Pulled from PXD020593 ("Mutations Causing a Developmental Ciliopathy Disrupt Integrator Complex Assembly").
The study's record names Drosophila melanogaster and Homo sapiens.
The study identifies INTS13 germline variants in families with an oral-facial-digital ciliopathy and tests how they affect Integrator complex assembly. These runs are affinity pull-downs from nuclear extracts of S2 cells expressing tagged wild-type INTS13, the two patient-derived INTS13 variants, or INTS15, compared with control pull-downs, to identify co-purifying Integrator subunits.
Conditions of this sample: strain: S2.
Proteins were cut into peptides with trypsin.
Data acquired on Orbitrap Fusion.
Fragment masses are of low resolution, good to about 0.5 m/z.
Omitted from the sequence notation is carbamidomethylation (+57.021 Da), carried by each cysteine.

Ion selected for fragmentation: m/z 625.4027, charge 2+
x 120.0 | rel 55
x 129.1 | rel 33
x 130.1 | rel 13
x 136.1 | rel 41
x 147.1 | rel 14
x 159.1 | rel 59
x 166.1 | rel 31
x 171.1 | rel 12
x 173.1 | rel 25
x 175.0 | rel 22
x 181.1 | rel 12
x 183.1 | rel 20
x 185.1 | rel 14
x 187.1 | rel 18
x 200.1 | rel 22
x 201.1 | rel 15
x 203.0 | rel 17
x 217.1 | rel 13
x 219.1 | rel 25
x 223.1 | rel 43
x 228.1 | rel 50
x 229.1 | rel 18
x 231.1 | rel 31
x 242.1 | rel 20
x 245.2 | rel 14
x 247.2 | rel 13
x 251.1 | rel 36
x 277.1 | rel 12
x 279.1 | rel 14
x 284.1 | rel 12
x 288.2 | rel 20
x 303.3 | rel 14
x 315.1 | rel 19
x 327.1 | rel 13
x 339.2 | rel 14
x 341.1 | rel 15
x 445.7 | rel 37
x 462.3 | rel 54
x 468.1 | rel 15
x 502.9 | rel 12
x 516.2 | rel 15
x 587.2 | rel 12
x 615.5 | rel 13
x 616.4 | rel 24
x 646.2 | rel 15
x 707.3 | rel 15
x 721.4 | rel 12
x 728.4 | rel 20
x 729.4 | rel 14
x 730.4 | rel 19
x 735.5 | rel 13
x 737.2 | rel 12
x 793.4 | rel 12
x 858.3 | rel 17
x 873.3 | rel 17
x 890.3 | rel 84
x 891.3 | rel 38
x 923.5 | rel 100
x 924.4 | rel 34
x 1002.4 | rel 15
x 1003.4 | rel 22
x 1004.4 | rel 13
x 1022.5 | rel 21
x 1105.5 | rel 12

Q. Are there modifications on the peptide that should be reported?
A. No, nothing to report.

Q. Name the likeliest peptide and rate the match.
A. QVVPALIQLLR
Confidence: probable, 90%

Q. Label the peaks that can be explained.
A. 175.0 y1, 200.1 a2, 228.1 b2, 288.2 y2, 327.1 b3, 462.3 y8++, 616.4 precursor-H2O++, 721.4 b7, 923.5 y8, 924.4 y8 isotope, 1022.5 y9

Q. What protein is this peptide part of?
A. E3 ubiquitin-protein ligase (F6M9W0, Drosophila melanogaster), residues 1126 to 1136; the same sequence is also encoded elsewhere (other genes: 3).

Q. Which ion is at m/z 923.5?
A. The ion y8 accounts for m/z 923.5: the last 8 residues (PALIQLLR), charge 1+.